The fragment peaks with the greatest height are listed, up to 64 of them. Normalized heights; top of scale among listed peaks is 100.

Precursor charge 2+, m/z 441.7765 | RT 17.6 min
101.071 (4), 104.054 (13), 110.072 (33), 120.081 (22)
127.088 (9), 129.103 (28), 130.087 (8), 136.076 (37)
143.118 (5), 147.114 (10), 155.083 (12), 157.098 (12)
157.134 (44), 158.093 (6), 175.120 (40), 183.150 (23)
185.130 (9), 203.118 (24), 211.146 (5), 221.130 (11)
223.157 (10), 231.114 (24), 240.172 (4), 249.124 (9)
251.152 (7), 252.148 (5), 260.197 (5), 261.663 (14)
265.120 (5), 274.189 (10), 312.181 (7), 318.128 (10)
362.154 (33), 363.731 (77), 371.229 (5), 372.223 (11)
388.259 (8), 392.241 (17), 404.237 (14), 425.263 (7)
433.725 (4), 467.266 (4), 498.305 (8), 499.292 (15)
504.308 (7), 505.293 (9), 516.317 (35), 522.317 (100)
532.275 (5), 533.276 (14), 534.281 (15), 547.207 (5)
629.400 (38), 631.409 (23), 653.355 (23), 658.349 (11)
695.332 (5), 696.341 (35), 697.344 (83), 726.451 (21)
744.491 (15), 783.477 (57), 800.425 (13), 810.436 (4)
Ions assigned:
147.114	y1+
260.197	y2+
388.259	y3+
516.317	y4+
629.400	y5+
726.451	y6+
363.731	y6++
783.477	y7+
392.241	y7++
157.098	b2+
130.087	y1-NH3+
371.229	y3-NH3+
498.305	y4-H2O+
499.292	y4-NH3+
129.103	a2+
467.266	int(PIQQ)
101.071	imm Q
Proposed sequence: VGPIQQLK [0.99]
Elemental formula: C40H71N11O11 | Precursor mass error: +5.7 ppm | Matched intensity: 30% | Bond coverage: 7 of 7 | Observed mass: 881.538 Da

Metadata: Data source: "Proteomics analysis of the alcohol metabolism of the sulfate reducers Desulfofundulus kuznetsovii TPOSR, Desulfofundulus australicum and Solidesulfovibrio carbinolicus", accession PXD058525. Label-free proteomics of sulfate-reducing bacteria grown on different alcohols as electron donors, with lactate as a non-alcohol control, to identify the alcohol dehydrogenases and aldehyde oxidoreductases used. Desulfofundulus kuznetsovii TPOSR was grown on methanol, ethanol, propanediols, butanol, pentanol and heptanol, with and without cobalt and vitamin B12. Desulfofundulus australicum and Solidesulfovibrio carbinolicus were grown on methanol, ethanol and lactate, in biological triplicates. Sample conditions: material: cells; genotype: wild type; treatment: electron donor: methanol; dose: 20 mM; medium: sulfate basal medium with cobalt and vitamin B12; time: mid-exponential phase. The proteins were cleaved with trypsin. Instrument: Orbitrap Exploris 480; fragmentation: HCD.